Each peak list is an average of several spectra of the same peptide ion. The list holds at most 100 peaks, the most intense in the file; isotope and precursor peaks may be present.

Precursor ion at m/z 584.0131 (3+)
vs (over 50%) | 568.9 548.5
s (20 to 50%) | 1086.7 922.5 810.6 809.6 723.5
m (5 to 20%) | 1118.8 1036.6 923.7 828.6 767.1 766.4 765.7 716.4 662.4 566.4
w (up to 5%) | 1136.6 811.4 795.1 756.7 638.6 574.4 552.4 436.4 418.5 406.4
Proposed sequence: (+304.21)-ELDFILTYK(+304.21)
Match confidence: 98%
PTMs: an iTRAQ 8-plex tag on the N-terminus and an iTRAQ 8-plex tag on K9
Elemental formula: C69[13C]14H132N16[15N]2O22
Calculated mass: 1749.0174 Da
Annotated peaks:
mz,ion
568.9,b7++
922.5,b5
809.6,b4
923.7,b5 13C
1118.8,b7-H2O
828.6,y4
662.4,b3
1136.6,b7

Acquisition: The biological material was derived from Arabidopsis thaliana. Ions fragmented via CID. Expect fragment mass errors of up to 0.5 m/z.